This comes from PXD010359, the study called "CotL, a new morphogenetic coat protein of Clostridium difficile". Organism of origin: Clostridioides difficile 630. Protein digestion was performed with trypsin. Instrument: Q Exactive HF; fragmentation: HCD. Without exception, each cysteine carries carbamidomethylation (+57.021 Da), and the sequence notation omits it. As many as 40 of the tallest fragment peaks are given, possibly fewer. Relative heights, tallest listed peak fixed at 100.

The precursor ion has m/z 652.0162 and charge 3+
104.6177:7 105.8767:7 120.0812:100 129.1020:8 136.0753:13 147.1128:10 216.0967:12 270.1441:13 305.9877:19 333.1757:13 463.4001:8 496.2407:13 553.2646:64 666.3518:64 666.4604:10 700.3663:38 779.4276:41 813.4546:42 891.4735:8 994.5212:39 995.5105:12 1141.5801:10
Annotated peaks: 120.0812 (imm F), 129.1020 (y1-H2O), 136.0753 (imm Y), 147.1128 (y1), 216.0967 (int. SQ), 270.1441 (b2), 333.1757 (y3), 496.2407 (y4), 553.2646 (y5), 666.3518 (y6), 700.3663 (b6), 779.4276 (y7), 813.4546 (b7), 994.5212 (y9), 1141.5801 (y10)
First choice: (+26.02)-DKYPGLIFSQILGYGEK
Posterior probability: 80%
Also possible: none
Observed mass: 1953.027 Da